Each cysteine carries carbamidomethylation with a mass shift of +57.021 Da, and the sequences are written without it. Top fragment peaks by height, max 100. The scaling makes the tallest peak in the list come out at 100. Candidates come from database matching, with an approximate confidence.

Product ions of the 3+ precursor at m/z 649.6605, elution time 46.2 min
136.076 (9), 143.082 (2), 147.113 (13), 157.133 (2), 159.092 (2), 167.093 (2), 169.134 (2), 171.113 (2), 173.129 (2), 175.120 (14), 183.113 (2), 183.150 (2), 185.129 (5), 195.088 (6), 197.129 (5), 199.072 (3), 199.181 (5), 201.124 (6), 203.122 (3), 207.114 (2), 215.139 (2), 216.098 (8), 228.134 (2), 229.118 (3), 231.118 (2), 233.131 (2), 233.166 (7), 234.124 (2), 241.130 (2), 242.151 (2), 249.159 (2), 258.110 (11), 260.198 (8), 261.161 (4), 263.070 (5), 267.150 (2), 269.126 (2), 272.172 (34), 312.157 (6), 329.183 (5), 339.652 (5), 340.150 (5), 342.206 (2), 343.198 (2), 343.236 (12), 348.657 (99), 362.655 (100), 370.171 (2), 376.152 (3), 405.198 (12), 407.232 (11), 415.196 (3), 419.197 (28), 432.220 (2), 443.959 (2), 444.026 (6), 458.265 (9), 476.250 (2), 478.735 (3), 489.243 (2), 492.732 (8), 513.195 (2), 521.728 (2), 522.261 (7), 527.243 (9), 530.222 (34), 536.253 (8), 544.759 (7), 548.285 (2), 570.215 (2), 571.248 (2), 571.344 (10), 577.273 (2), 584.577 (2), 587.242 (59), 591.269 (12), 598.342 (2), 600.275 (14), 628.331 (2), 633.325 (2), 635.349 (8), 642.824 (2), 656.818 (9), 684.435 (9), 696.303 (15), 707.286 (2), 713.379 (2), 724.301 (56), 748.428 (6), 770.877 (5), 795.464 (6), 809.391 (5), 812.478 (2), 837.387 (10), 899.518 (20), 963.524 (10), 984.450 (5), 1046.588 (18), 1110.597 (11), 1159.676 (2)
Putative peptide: REEDGHLFSQLLDM(+15.99)LK (99%)
Modified residues: oxidation on M14
Elemental formula: C84H135N23O28S
Monoisotopic mass: 1945.9568 Da
Bonds covered: 13 of 15
Source protein: RNA helicase aquarius (AQR, O60306)
Assignments:
| m/z | ion |
|---|---|
| 147.113 | y1 |
| 167.093 | GH-CO internal |
| 195.088 | GH internal |
| 201.124 | LD-CO internal |
| 216.098 | SQ internal |
| 229.118 | LD internal |
| 233.166 | LF-CO internal |
| 242.151 | QL internal |
| 260.198 | y2 |
| 261.161 | LF internal |
| 263.070 | DM(+15.99) internal |
| 269.126 | b2-NH3 |
| 329.183 | SQL internal |
| 342.206 | LLD internal |
| 343.236 | y3-CH4SO |
| 362.655 | b6++ |
| 376.152 | LDM(+15.99) internal |
| 407.232 | y3 |
| 415.196 | b3 |
| 419.197 | b7++ |
| 458.265 | y4-CH4SO |
| 476.250 | LFSQ internal |
| 492.732 | b8++ |
| 513.195 | b4-NH3 |
| 522.261 | y4 |
| 527.243 | b9-H2O++ |
| 530.222 | b4 |
| 536.253 | b9++ |
| 570.215 | b5-NH3 |
| 571.344 | y5-CH4SO |
| 587.242 | b5 |
| 591.269 | b10-H2O++ |
| 600.275 | b10++ |
| 628.331 | p-CH4SO+++ |
| 635.349 | y5 |
| 656.818 | b11++ |
| 684.435 | y6-CH4SO |
| 696.303 | a6 |
| 724.301 | b6 |
| 748.428 | y6 |
| 770.877 | b13++ |
| 809.391 | a7 |
| 837.387 | b7 |
| 899.518 | y8-CH4SO |
| 963.524 | y8 |
| 984.450 | b8 |
| 1046.588 | y9-CH4SO |
| 1110.597 | y9 |
| 1159.676 | y10-CH4SO |

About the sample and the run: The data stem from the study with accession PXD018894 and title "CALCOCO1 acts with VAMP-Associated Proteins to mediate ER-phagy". The sample was obtained from Homo sapiens. The sample: strain: Flp-In T-REx HEK293; material: cell lysate; genotype: stable expression of EGFP-CALCOCO1; treatment: bait: EGFP-CALCOCO1; extract: GFP immunoprecipitate. The protease used was trypsin. Instrument: Q Exactive (fragmentation by HCD).